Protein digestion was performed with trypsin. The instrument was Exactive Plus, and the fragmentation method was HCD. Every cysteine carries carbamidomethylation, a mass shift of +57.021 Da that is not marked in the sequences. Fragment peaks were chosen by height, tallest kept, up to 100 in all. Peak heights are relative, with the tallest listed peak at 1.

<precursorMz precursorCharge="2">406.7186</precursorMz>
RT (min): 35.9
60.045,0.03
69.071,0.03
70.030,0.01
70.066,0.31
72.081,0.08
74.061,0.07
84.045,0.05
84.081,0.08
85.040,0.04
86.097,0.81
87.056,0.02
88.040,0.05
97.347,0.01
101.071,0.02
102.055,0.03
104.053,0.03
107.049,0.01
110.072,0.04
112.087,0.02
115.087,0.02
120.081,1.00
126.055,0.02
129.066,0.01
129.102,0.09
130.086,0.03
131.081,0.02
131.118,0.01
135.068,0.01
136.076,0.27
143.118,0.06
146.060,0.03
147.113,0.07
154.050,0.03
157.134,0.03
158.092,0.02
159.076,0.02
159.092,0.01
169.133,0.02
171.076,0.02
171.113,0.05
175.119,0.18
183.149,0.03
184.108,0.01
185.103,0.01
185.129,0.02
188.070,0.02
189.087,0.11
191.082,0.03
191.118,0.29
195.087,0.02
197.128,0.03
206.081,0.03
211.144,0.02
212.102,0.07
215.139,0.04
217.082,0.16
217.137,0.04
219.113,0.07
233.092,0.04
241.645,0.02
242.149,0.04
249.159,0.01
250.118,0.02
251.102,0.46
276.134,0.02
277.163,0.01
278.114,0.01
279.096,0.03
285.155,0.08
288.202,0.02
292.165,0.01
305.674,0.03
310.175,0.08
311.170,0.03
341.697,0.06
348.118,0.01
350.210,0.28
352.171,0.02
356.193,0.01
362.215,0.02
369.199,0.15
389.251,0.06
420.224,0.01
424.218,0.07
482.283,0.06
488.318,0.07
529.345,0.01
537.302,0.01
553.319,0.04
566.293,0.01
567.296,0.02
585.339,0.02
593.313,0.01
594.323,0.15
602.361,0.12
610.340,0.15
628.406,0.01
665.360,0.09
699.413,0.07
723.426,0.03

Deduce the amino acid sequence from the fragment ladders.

The precursor's neutral mass is 811.423 Da, given m/z 406.7186 and charge 2+.

y fragments, read from the C-terminus, starting with one water and one proton (19.018):
y1 147.113: +128.095 = K
y2 310.175: +163.062 = Y
y3 424.218: +114.043 = N
y4 537.302: +113.084 = L/I
y5 594.323: +57.021 = G
y6 665.360: +71.037 = A
From the last y ion up to MH+: 147.07 = F

b series from the N-terminal end, starting value H+ (1.007):
b2 219.113: +218.106 = tentatively A + F, order unknown
b3 276.134: +57.021 = G

The matching peptide is FAGINYK; 811.423 Da is its calculated mass. These steps cannot tell L from I.

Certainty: almost certain, 99%
Fragment assignments:
y1	147.113
y2	310.175
y3	424.218
y4	537.302
y5	594.323
y6	665.360
b2	219.113
b3	276.134
y1-H2O	129.102
y1-NH3	130.086
y2-H2O	292.165
a2	191.118
AG-CO internal	101.071
AG internal	129.066
GI-CO internal	143.118
GI internal	171.113
AGI internal	242.149
NY-CO internal	250.118
NY internal	278.114
GIN internal	285.155
AGIN internal	356.193
imm. K-NH3	84.081
imm. L/I	86.097
imm. N	87.056
imm. F	120.081
imm. Y	136.076
Probably mixed in: IPNVTIR (2+, m/z 406.75): y1 175.119, b2 211.144, y2 288.202, y3 389.251, y4 488.318, y5 602.361, y6 699.413